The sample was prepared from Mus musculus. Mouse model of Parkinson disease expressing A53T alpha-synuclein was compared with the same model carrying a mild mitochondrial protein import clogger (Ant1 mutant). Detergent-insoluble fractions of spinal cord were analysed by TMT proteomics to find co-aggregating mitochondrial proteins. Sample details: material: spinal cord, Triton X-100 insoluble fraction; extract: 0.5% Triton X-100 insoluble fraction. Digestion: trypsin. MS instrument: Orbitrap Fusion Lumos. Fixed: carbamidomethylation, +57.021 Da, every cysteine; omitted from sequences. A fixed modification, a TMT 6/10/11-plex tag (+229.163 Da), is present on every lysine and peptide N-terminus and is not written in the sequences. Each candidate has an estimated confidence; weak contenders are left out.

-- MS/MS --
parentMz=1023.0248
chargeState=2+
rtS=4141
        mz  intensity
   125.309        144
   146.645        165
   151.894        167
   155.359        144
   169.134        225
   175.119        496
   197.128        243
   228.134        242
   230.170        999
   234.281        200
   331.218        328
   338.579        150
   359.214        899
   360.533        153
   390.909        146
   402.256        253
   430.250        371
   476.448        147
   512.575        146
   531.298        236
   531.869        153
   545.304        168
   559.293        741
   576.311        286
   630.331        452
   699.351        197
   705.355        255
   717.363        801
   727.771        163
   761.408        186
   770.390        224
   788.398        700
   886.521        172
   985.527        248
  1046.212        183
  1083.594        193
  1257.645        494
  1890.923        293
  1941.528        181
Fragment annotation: PV-CO internal (169.13), y1 (175.12), PV internal (197.13), VQ internal (228.13), intact tag (230.17), a1 (331.22), b1 (359.21), a2 (402.26), b2 (430.25), a3 (531.30), b3 (559.29), y5 (576.31), b4 (630.33), b5-H2O (699.35), y6 (705.36), b5 (717.36), b6-H2O (770.39), b6 (788.40), b9 (1083.59), y11 (1257.65)
Putative peptide: EAEASAPVVQEESSINR (0.99)
PTMs: only the fixed ones
Formula: C82[13C]4H142N23[15N]O33
Explained intensity: 72%
Bonds covered: 10 of 16
Source protein: PHD finger protein 24 (Phf24, Q80TL4)
Protein positions: 60-76
Taxon: Mus musculus
Precursor neutral mass: 2044.035 Da
Residues the ladder does not order: P7-V9, Q10-E11, S13-N16